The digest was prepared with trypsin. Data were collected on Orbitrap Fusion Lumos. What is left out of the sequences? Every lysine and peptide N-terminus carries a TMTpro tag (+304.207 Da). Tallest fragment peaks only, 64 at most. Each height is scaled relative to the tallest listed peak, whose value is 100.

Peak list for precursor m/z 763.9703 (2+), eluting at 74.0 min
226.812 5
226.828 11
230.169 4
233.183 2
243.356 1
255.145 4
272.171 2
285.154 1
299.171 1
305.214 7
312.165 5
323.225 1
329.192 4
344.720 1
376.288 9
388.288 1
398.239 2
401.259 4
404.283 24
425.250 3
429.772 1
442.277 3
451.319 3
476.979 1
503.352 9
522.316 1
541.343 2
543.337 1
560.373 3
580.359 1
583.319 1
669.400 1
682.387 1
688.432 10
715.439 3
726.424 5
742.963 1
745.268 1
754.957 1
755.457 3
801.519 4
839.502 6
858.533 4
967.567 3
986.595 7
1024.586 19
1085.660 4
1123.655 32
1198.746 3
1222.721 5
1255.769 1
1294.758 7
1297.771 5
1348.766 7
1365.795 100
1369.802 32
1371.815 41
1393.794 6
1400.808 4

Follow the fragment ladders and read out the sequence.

The precursor sits at m/z 763.9703 with charge 2+, so the neutral mass is 1525.926 Da.

Starting from water plus a proton (19.018), the y series reads from the C-terminus:
y2 272.171: +253.153 = tentatively P + R, order unknown
y3 329.192: +57.021 = G
y4 442.277: +113.085 = L/I
y5 541.343: +99.066 = V
y6 669.400: +128.057 = Q
y7 726.424: +57.024 = G
y8 839.502: +113.078 = L/I
y9 967.567: +128.065 = Q
y10 1024.586: +57.019 = G
y11 1123.655: +99.069 = V
What remains between the final y ion and the whole peptide (MH+)? 403.28 = V with the terminal +304.21

Take a proton (1.007) as the start and read the b series from the N-terminus:
b1 404.283: +403.276 = V with the terminal +304.21
b2 503.352: +99.069 = V
b3 560.373: +57.021 = G
b4 688.432: +128.059 = Q
b5 801.519: +113.087 = L/I
b6 858.533: +57.014 = G
b7 986.595: +128.062 = Q
b8 1085.660: +99.065 = V
b9 1198.746: +113.086 = L/I
b10 1255.769: +57.023 = G
End of the b ladder to MH+ - H2O: 253.15 = tentatively P + R, order unknown

Partial sequence: VVGQLGQVLG<gap 253.153>. Leu and Ile weigh the same, so both are written L.

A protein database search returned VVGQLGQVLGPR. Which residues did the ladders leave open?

Gap 253.153 -> PR (253.154)
Calculated mass 1525.927 Da; observed 1525.926 Da.

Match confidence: 99%
Fragment ions:
y2-NH3 255.15
y2 272.17
int. VGQ 285.15
int. GQL 299.17
cleaved tag 305.21
y3-NH3 312.17
y3 329.19
a1 376.29
int. VGQL 398.24
b1 404.28
y4-NH3 425.25
y4 442.28
b2 503.35
y5 541.34
b3 560.37
y6 669.40
b4 688.43
y7 726.42
p-H2O²⁺ 754.96
p-NH3²⁺ 755.46
b5 801.52
y8 839.50
b6 858.53
y9 967.57
b7 986.60
y10 1024.59
b8 1085.66
y11 1123.66
b9 1198.75
b10 1255.77